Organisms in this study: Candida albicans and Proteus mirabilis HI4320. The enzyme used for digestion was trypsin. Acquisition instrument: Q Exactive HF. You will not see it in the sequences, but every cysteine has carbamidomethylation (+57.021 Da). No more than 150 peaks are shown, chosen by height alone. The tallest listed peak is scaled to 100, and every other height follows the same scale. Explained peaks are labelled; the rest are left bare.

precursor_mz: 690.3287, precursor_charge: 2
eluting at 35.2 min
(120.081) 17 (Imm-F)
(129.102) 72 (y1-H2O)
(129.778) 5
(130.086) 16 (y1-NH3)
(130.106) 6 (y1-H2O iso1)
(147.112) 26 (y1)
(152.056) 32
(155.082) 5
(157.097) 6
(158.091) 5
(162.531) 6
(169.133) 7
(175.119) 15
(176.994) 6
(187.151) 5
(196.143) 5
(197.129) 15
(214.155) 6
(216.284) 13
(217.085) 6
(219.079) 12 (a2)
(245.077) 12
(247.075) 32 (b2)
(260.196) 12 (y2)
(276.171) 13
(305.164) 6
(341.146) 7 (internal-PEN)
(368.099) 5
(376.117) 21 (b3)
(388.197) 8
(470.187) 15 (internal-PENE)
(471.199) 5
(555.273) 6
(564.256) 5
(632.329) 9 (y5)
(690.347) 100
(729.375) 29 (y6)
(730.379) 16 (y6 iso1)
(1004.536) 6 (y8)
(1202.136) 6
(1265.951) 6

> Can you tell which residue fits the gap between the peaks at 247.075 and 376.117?
That is a gap of 129.042, so it matches glutamate (E) (residue mass 129.043).

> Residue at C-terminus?
Lysine, K.

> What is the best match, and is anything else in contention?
{"MDEFKPENEIK": "99%"}